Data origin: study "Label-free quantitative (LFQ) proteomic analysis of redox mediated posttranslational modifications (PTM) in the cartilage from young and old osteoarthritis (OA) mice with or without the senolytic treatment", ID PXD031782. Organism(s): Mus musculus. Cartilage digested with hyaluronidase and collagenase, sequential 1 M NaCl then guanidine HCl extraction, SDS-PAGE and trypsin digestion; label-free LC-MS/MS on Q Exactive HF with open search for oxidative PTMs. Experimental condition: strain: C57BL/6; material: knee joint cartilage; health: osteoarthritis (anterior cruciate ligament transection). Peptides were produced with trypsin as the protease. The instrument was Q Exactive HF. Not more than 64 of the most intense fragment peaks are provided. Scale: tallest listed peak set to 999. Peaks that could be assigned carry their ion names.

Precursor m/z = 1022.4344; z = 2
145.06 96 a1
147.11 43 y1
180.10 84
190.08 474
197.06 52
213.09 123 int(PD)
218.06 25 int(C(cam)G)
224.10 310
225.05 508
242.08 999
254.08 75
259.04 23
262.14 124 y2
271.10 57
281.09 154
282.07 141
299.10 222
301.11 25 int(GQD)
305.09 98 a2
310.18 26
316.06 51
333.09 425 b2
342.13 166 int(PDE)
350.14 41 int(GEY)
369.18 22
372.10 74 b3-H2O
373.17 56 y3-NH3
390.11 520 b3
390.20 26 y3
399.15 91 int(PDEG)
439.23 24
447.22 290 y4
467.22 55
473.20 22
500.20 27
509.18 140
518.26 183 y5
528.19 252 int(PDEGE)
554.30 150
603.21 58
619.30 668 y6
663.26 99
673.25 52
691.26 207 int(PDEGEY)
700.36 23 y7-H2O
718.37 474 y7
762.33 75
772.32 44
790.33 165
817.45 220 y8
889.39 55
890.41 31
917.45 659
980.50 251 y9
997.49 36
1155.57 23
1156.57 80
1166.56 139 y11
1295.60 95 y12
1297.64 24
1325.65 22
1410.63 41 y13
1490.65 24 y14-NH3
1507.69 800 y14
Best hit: (cam)-DC(cam)GFPDEGEYVVTAGQDK [high] / D(cam)C(cam)GFPDEGEYVVTAGQDK [very low]
Too few site-determining ions to place the modification firmly.
PTMs: carbamidomethylation on the N-terminus and carbamidomethylation on C2
Theoretical neutral mass: 2042.8528 Da
Matched intensity: 53%
From protein: Titin (Ttn, A2ASS6)
Protein's organism: Mus musculus
Neutral mass: 2042.854 Da